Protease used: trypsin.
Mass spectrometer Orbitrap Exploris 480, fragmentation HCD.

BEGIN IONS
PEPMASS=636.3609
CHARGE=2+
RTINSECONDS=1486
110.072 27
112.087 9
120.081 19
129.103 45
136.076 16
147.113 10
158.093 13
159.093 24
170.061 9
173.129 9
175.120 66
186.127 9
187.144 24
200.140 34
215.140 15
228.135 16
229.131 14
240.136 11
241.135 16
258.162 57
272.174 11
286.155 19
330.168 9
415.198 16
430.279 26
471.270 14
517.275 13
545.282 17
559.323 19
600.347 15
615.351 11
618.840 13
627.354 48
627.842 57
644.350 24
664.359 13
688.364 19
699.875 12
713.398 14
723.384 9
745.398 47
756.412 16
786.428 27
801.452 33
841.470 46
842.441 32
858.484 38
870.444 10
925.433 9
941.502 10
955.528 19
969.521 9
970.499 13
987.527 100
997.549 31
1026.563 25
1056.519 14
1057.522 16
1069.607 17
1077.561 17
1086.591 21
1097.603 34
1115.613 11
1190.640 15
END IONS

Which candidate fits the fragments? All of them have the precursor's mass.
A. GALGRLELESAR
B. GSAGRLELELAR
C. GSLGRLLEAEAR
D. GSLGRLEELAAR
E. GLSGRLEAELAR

Candidate D: GSLGRLEELAAR. Matched b and y ions: 3 for A, 3 for B, 6 for C, 11 for D and 8 for E.

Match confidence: secure, 99%
Identified fragments:
y_1 175.12
parent-NH3++ 627.84
parent-H2O++ 627.35
b_11 1097.60
y_7 801.45
b_8 842.44
y_9-NH3 997.55
y_4 430.28
b_10 1026.56
b_9 955.53
y_6 688.36
y_5 559.32
a_11 1069.61
b_5 471.27
b_7 713.40
y_2-NH3 229.13
y_1-NH3 158.09
b_3-H2O 240.14
imm(R-NH3) 112.09